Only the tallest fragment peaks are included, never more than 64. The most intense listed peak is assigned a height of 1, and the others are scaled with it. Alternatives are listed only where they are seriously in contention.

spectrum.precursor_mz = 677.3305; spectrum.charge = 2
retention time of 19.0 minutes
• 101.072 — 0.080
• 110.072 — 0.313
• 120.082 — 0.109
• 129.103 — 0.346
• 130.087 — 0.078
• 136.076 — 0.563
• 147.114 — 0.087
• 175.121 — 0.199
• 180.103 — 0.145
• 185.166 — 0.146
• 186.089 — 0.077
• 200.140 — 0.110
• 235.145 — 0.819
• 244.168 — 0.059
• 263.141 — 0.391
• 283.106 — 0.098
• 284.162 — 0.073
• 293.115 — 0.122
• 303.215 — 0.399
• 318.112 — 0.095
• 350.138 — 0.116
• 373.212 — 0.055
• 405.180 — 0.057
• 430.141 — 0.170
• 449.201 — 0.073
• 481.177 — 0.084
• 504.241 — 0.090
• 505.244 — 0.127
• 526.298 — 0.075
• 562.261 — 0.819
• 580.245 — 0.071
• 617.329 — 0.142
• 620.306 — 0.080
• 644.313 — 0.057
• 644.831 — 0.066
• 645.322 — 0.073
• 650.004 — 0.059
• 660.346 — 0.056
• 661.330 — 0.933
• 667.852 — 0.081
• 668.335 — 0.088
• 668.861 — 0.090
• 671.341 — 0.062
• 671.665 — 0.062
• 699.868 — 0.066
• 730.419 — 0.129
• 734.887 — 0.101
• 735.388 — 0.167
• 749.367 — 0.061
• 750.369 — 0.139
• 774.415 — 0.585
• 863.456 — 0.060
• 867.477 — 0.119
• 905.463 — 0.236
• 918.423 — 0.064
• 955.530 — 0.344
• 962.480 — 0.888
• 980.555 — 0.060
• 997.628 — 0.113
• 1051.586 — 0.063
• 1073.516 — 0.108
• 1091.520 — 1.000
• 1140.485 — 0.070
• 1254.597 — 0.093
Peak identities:
175.121 y1
505.244 y4
562.261 y5
661.330 y6
774.415 y7
905.463 y8
962.480 y9
1091.520 y10
1254.597 y11
263.141 b2
449.201 b4
580.245 b5
644.313 y6-NH3
1073.516 y10-H2O
235.145 a2
668.335 precursor-H2O^2
293.115 YE internal
318.112 EGM internal
350.138 YEG internal
481.177 YEGM internal
136.076 Imm-Y
Putative peptide: VYEGMIVGENSR
Confidence in the match: near certain
Other candidates: none
Explained intensity: 60% | Bond coverage: 9 of 11 | Protein's organism: Acididesulfobacillus acetoxydans | Residues the ladder does not order: E9-S11

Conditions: The material is from Acididesulfobacillus acetoxydans. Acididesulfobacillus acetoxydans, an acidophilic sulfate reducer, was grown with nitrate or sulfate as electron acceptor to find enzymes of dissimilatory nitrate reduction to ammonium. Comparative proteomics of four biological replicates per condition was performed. Conditions of this sample: strain: DSM 29876; material: cells; medium: anoxic basal medium with glycerol and yeast extract; time: mid-exponential phase; treatment: nitrate as electron acceptor (20 mM nitrate). Digestion: trypsin. Fragmentation by HCD; spectra measured on Orbitrap Exploris 480.